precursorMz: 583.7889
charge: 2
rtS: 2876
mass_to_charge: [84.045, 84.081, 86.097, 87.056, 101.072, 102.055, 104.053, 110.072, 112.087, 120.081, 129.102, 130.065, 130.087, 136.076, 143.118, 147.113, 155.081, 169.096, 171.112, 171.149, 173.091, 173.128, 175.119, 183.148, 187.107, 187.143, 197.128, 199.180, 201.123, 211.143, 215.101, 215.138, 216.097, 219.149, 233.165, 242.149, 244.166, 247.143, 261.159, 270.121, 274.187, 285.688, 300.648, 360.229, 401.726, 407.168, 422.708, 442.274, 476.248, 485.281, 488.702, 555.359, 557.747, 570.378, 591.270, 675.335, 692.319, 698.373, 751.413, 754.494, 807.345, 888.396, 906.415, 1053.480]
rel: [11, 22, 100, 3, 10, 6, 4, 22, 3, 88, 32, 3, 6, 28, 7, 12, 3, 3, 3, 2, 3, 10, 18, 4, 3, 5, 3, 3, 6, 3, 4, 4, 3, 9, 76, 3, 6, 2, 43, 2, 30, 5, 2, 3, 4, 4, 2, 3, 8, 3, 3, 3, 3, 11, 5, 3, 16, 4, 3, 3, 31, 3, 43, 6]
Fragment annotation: [(86.097, "Imm-L/I"), (120.081, "Imm-F"), (233.165, "a2"), (906.415, "y8"), (261.159, "b2"), (807.345, "y7"), (274.187, "y2"), (175.119, "y1"), (692.319, "y6"), (219.149, "int(FV-CO)"), (476.248, "y4"), (1053.480, "y9"), (591.270, "y5"), (215.101, "int(VD)"), (112.087, "Imm-R-NH3"), (360.229, "b3"), (888.396, "y8-H2O"), (187.107, "int(VD-CO)"), (247.143, "int(FV)")]
Top hit: LFVDTDSDVR
Estimated confidence: confident
Modifications: none; Elemental formula: C50H79N13O19; Theoretical neutral mass: 1165.5615 Da; Error: +1.5 ppm; Matched intensity: 63%; Bond coverage: 8 of 9; Source protein: Uridine-cytidine kinase 1 (UCK1, Q9HA47); Position in protein: 156-165; Neutral mass: 1165.563 Da; Order taken from the database: S7-D8

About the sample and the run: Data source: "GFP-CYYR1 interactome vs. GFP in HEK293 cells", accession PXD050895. The sample was taken from Homo sapiens. Experimental condition: strain: HEK293; material: cell lysate; extract: GFP-Trap affinity pull-down. enzyme=trypsin. Measured on Q Exactive HF-X (HCD).